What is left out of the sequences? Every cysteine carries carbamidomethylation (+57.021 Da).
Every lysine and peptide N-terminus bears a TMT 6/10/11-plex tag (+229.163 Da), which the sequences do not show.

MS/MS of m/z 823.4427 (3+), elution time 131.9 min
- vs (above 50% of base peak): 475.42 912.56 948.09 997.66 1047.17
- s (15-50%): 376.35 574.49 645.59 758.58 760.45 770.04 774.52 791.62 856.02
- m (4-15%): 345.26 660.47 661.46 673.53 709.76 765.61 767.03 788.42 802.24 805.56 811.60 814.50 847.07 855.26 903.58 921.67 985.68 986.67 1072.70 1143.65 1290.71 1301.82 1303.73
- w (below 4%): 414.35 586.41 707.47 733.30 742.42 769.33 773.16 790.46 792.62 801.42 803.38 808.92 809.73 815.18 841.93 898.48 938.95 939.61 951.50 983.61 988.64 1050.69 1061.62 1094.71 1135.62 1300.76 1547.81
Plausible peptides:
- ALGDSSPSQAM[Oxidation]QEYIAVVK [99%]
Formula: C102[13C]8H180N24[15N]2O35S; Monoisotopic mass: 2467.3034 Da; Matched intensity: 76%; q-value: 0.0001; Protein: Acyl-CoA-binding domain-containing protein 6 (ACBD6, Q9BR61); Protein's organism: Homo sapiens; Precursor neutral mass: 2467.306 Da; Residues the ladder does not order: A1-L2, G3-D4, P7-Q9
Identified fragments: 376.35: y1 | 475.42: y2 | 574.49: y3 | 645.59: y4 | 758.58: y5 | 921.67: y6 | 1050.69: y7 | 855.26: y13++ | 898.48: y14++ | 414.35: b2 | 586.41: b4 | 673.53: b5 | 760.45: b6 | 1072.70: b9 | 1143.65: b10 | 1290.71: b11 | 1547.81: b13 | 774.52: b13++ | 856.02: b14++ | 912.56: b15++ | 948.09: b16++ | 997.66: b17++ | 1047.17: b18++ | 742.42: b6-H2O | 765.61: b13-H2O++ | 988.64: b17-H2O++

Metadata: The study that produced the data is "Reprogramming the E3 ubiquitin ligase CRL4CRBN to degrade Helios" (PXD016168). The specimen is from Homo sapiens. Sample details: run type: fraction series; strain: Jurkat; material: cells; health: T-cell acute lymphoblastic leukemia cell line; time: 4 hours; tmt channels: vehicle (DMSO) x3, ALV1 1 µM, ALV2 1 µM; fraction: 17. Digest: trypsin. Instrument used: Orbitrap Fusion Lumos. Fragmentation used: CID. Fragments were measured at unit resolution, so match them within 0.5 m/z.